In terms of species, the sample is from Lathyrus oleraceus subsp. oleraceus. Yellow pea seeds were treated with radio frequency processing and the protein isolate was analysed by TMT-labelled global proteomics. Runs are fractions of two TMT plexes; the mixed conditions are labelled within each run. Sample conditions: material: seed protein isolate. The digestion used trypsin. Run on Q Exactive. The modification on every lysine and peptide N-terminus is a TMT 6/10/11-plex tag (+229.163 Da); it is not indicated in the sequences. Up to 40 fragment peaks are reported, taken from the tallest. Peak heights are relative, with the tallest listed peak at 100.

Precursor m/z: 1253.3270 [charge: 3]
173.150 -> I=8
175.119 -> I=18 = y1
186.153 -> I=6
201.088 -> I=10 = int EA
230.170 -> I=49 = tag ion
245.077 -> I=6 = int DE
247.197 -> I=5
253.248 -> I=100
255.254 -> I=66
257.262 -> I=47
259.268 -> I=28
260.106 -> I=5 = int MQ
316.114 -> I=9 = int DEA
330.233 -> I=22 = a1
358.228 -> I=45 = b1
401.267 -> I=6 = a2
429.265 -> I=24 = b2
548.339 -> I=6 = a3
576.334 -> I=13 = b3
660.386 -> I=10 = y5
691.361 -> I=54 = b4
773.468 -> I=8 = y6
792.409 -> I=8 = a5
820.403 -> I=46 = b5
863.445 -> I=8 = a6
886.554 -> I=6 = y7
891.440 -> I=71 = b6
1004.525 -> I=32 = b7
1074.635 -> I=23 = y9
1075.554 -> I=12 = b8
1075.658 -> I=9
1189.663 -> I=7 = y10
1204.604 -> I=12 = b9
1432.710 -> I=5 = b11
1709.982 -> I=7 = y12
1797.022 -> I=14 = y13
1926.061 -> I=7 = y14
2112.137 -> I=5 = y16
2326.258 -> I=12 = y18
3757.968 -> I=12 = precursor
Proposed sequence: QAFDEAIAELDTLGEESYKDSTLIMQLLR
Confidence: 0.99
Lower-ranked matches: none found
PTMs: only the fixed ones
Formula: C160[13C]8H271N37[15N]2O55S
Calculated mass: 3756.9538 Da
Backbone bonds with an ion: 20 of 28
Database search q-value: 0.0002
Precursor neutral mass: 3756.959 Da
Order not fixed by the main ion series: L10-D11, T12-L13, G14-E15, Y18-K19, S21-T22, M25-L28